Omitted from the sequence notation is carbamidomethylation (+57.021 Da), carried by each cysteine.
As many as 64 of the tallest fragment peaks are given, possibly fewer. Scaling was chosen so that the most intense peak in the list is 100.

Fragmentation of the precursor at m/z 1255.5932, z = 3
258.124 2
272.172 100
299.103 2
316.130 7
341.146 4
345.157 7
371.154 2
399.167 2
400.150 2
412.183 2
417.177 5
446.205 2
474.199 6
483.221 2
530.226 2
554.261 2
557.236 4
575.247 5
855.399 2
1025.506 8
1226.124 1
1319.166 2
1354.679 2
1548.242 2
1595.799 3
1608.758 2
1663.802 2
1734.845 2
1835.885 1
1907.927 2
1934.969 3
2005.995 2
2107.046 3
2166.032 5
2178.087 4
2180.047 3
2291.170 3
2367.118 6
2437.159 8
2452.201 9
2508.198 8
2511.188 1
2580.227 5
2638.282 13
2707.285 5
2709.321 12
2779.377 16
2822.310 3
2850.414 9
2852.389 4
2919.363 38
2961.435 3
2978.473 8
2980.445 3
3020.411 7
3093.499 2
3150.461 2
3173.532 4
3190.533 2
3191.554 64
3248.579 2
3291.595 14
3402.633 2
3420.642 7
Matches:
* SAWETPDQAAAWCLATAGLRPEELDAVAYSFDPR (very strong)
Mods: only the fixed ones
Chemical formula: C167H246N44O54S
Calculated monoisotopic mass: 3763.7577 Da
Error: +0.0 ppm
Matched intensity: 53%
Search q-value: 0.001
Source protein: Decarbamoylnovobiocin carbamoyltransferase (novN, A0ABY3YVV6)
Protein positions: 45-78
Taxon: Streptomyces rimosus
Specificity: one end was not made by the enzyme
Interpreted peaks: 272.172 y2; 2779.377 y25; 3291.595 y30; 2850.414 y26; 1025.506 y9; 2978.473 y27; 316.130 int WE; 345.157 b3; 3420.642 y31; 474.199 b4; 575.247 b5; 417.177 int WET; 2178.087 y20; 3173.532 y29-NH3; 341.146 int PDQ; 557.236 b5-H2O; 2961.435 y27-NH3; 2107.046 y19; 2291.170 y21; 1934.969 y17; 3402.633 y31-H2O; 2005.995 y18; 412.183 int PDQA; 1608.758 y14; 483.221 int PDQAA; 855.399 y7; 399.167 int WET-H2O; 554.261 int PDQAAA; 258.124 int AW; 446.205 a4; 3190.533 y29; 3093.499 y28; 1354.679 y24^2; 1319.166 y23^2; 1226.124 y22^2

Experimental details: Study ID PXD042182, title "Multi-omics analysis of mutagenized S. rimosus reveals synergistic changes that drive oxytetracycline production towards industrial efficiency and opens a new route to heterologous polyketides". Sample: Streptomyces rimosus subsp. rimosus. Conditions of this sample: material: cells. Digested with trypsin. What were the spectra measured on? Q Exactive HF. The software merged each recognised isotope cluster into one peak at charge 1.